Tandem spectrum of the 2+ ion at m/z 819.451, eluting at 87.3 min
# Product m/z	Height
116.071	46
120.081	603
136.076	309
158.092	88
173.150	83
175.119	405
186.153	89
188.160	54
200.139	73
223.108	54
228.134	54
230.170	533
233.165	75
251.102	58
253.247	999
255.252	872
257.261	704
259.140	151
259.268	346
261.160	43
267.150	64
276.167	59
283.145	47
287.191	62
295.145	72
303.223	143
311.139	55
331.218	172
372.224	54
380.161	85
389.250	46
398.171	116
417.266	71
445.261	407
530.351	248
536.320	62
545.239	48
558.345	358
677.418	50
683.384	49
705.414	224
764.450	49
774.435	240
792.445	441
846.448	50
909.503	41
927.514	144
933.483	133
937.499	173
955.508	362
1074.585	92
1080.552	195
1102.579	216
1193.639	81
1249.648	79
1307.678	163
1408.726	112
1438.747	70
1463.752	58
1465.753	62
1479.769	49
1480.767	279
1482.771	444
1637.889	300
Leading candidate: (tmt)-TNIFSYFFLTR
ID confidence: 99%
Monoisotopic mass: 1636.8816 Da | Matched intensity: 63% | Backbone bonds with an ion: 10 of 10 | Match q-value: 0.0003 | Protein: NADPH-dependent aldehyde reductase 1 (KIW84_030484, A0A9D4XPH4) | Residues: 157-167 | Taxon: Pisum sativum | Precursor neutral mass: 1636.887 Da | Order taken from the database: none
Identified fragments: y1 +R 175.119, y2 +T 276.167, y3 +L 389.250, y4 +F 536.320, y5 +F 683.384, y6 +Y 846.448, y7 +S 933.483, y8 +F 1080.552, y9 +I 1193.639, y10 +N 1307.678, b1 +(tmt)-T 331.218, b2 +N 445.261, b3 +I 558.345, b4 +F 705.414, b5 +S 792.445, b6 +Y 955.508, b7 +F 1102.579, b8 +F 1249.648, y1-NH3 158.092, y2-NH3 259.140, y3-NH3 372.224, b5-H2O 774.435, b6-H2O 937.499, a1 303.223, a2 417.266, a3 530.351, a4 677.418, a5 764.450, a6 927.514, a7 1074.585, p 1637.889, int(NI-CO) 200.139, int(SY-CO) 223.108, int(NI) 228.134, int(IF-CO) 233.165, int(SY) 251.102, int(IF) 261.160, int(FF-CO) 267.150, int(YF-CO) 283.145, int(FF) 295.145, int(YF) 311.139, int(FSY-H2O) 380.161, int(FSY) 398.171, int(FSYF) 545.239, immonium F 120.081, immonium Y 136.076, whole tag 230.170

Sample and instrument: The sample material stems from Lathyrus oleraceus subsp. oleraceus. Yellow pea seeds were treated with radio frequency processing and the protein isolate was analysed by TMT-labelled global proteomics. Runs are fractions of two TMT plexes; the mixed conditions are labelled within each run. Experimental condition: material: seed protein isolate. Digestion: trypsin. Spectra from Q Exactive.